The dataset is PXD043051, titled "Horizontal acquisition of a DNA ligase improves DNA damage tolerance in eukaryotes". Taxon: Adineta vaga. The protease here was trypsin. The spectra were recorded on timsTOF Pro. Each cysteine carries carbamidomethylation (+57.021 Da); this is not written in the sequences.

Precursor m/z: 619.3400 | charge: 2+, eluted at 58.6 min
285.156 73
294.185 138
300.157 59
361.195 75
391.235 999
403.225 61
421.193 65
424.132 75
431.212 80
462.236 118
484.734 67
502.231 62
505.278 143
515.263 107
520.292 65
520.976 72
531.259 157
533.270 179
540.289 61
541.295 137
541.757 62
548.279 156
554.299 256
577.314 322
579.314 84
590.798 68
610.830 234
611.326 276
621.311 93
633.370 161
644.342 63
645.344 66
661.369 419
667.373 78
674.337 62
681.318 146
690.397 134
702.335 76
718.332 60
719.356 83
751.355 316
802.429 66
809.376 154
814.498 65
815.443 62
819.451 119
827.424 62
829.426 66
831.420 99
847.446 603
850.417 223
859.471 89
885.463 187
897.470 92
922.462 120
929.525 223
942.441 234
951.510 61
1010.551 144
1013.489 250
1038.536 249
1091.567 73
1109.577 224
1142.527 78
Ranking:
1) KASNFLWPFK - 0.99
Precursor mass error: -0.1 ppm
Cleavages seen: 8 of 9
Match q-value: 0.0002
Observed mass: 1236.665 Da
Peak identities: 294.19 y(2), 391.24 y(3), 462.24 int SNFL, 520.29 a(5), 531.26 b(5)-NH3, 548.28 b(5), 577.31 y(4), 610.83 prec-NH3++, 611.33 prec-NH3++ iso1, 633.37 a(6), 644.34 b(6)-NH3, 661.37 b(6), 690.40 y(5), 819.45 a(7), 829.43 b(7)-H2O, 847.45 b(7), 951.51 y(7), 1038.54 y(8), 1091.57 b(9), 1109.58 y(9)